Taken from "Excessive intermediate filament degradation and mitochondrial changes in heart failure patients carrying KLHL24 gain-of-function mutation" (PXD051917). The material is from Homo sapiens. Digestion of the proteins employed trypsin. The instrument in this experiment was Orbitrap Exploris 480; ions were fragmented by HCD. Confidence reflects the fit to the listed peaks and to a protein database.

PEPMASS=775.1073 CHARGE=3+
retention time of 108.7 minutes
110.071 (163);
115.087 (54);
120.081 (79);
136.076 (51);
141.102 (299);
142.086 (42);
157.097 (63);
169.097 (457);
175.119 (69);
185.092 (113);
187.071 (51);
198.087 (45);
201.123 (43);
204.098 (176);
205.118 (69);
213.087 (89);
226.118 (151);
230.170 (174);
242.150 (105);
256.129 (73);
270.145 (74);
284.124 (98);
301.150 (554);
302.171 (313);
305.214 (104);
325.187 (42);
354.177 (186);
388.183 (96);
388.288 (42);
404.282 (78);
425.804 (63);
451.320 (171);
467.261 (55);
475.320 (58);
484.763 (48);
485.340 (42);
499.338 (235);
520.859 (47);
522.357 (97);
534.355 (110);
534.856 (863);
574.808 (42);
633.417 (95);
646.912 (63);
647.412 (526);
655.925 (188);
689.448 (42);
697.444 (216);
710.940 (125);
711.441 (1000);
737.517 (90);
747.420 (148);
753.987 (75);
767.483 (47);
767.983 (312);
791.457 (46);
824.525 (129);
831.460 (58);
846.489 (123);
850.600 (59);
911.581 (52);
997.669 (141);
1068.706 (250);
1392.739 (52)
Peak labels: 204.098 [y2]; 301.150 [y3]; 388.183 [y4]; 737.517 [b1]; 850.600 [b2]; 425.804 [b2++]; 997.669 [b3]; 499.338 [b3++]; 1068.706 [b4]; 534.856 [b4++]; 647.412 [b6++]; 711.441 [b7++]; 767.983 [b8++]; 824.525 [b9++]; 187.071 [y2-NH3]; 284.124 [y3-NH3]; 141.102 [internal AP-CO]; 157.097 [internal SP-CO]; 169.097 [internal AP]; 185.092 [internal SP]; 226.118 [internal PQ]; 242.150 [internal QI]; 256.129 [internal SPA]; 354.177 [internal PQQ]; 467.261 [internal PQQI]; 120.081 [imm F]; 305.214 [intact tag]
Match: [TMTpro]-K[TMTpro]LFAPQQILQC[Carbamidomethyl]SPAN
Conf.: 99%
Chemical formula: C92[13C]14H173N23[15N]4O28S | Theoretical neutral mass: 2322.3015 Da | Mass error: -0.6 ppm | From protein: Thymidine kinase, cytosolic (TK1, P04183) | Position in protein: 220-234 | Protein's organism: Homo sapiens | Neutral mass: 2322.300 Da